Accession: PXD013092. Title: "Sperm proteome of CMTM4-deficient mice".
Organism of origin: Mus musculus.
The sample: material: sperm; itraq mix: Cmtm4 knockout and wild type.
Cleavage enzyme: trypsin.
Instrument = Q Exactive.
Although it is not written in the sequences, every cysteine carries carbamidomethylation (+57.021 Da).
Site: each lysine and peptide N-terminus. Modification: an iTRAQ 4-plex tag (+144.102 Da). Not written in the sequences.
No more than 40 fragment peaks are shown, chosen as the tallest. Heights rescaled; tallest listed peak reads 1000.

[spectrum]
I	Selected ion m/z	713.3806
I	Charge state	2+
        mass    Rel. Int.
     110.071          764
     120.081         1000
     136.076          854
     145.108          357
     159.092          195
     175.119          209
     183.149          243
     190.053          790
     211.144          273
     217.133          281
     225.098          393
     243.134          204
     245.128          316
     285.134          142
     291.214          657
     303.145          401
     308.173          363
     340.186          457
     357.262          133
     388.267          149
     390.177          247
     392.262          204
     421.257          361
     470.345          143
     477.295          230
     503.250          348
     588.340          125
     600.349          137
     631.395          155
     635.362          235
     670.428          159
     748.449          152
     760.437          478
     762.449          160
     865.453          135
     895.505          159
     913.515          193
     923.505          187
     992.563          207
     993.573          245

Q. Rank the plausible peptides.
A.
#1 YLPLEYISHF (prob. 99%)

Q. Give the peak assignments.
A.
* 303.145 = y2 +HF
* 390.177 = y3 +S
* 308.173 = b1 +Y
* 421.257 = b2 +L
* 631.395 = b4 +PL
* 760.437 = b5 +E
* 923.505 = b6 +Y
* 285.134 = y2-18
* 895.505 = a6
* 183.149 = internal-LP-28
* 211.144 = internal-LP
* 225.098 = internal-SH
* 243.134 = internal-LE
* 340.186 = internal-PLE
* 503.250 = internal-PLEY
* 110.071 = H immonium
* 120.081 = F immonium
* 136.076 = Y immonium
* 145.108 = intact tag

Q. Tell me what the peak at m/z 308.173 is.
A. The ion b1 accounts for m/z 308.173: the first residue (Y), charge 1+.

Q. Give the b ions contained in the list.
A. b1, b2, b4, b5 and b6.

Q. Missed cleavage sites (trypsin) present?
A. No, none.

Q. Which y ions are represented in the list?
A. y2 and y3.